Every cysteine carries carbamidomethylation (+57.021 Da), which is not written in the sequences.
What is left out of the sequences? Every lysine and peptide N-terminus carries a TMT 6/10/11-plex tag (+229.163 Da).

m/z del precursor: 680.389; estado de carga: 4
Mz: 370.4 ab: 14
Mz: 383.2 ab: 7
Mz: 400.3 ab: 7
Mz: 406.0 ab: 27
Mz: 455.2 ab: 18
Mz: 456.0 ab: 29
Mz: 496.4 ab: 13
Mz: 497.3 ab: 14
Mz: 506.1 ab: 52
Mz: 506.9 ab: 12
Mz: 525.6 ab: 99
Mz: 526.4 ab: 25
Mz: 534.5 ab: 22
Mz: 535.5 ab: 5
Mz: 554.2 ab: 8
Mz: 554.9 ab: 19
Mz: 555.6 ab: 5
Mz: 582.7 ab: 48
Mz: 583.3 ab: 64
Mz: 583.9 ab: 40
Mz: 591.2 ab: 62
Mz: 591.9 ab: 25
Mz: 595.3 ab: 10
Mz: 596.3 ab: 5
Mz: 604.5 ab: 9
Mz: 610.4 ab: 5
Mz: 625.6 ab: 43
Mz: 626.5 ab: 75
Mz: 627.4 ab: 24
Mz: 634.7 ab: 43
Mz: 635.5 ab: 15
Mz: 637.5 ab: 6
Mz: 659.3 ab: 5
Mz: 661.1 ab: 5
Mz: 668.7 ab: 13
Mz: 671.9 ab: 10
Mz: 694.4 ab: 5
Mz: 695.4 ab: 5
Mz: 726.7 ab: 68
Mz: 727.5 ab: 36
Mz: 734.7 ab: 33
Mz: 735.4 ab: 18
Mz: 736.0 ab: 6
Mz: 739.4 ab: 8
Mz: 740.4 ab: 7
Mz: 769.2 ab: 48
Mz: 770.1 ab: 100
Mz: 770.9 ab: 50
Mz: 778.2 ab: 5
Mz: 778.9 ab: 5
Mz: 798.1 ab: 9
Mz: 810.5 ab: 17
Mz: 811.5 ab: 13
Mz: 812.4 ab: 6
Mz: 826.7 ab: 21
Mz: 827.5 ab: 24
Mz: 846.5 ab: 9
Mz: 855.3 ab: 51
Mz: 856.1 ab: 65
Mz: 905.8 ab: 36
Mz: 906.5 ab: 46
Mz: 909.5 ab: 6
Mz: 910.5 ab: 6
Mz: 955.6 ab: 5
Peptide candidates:
1) AVPLEAVTGLSVTSGGDQLVVLHAR [99%]
Modified residues: only the fixed ones | Monoisotopic mass: 2717.5279 Da | Explained intensity: 30% | Backbone bonds with an ion: 16 of 24 | Protein's organism: Homo sapiens
Assigned peaks: 383.2 (y3), 496.4 (y4), 595.3 (y5), 694.4 (y6), 626.5 (y12++), 726.7 (y14++), 770.1 (y15++), 826.7 (y16++), 855.3 (y17++), 905.8 (y18++), 400.3 (b2), 497.3 (b3), 610.4 (b4), 739.4 (b5), 810.5 (b6), 909.5 (b7), 734.7 (b13++), 778.2 (b14++)

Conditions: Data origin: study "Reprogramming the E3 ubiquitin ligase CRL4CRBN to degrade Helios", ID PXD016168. Sample species: Homo sapiens. Sample details: run type: fraction series; strain: Jurkat; material: cells; health: T-cell acute lymphoblastic leukemia cell line; time: 4 hours; tmt channels: vehicle (DMSO) x3, ALV1 1 µM, ALV2 1 µM; fraction: 6. enzyme=trypsin. Fragment spectra were generated by CID and measured on Orbitrap Fusion Lumos. Fragment masses are of low resolution, good to about 0.5 m/z.